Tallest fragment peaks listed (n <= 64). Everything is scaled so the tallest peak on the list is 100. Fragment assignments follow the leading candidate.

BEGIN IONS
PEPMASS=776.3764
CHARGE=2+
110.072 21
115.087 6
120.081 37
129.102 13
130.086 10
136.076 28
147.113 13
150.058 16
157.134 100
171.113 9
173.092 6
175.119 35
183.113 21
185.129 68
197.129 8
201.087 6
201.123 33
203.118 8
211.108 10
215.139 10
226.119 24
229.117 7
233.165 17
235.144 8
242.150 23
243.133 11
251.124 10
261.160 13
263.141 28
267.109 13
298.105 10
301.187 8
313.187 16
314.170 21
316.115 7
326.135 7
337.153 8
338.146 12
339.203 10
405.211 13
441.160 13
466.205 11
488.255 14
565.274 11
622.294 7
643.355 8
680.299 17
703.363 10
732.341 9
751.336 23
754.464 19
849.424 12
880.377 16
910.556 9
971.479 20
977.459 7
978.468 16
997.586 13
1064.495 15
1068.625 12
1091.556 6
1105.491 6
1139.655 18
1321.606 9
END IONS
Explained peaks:
  110.072 imm. H
  150.058 y1
  157.134 a2
  185.129 b2
  263.141 y2
  298.105 internal-EAD-H2O
  314.170 b3
  316.115 internal-EAD
  338.146 internal-AHE
  339.203 internal-PQL
  466.205 internal-QAHE
  488.255 y4
  732.341 y13-NH3 2+
  1064.495 b10
Putative peptide: ALEADVQAHEPQLM
Est. probability: 60%
Neutral mass: 1550.738 Da

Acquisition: Species in the dataset: Spodoptera frugiperda and Trichoplusia ni. The sample: strain: Sf21; material: cells; extract: tryptic peptides, high pH reversed-phase prefractionated; method: MaxQuant Andromeda peak list, HCD FTMS. The peptides result from digestion with trypsin. Peaks come from MaxQuant's processed lists, in which most multiply charged fragments are given as 1+.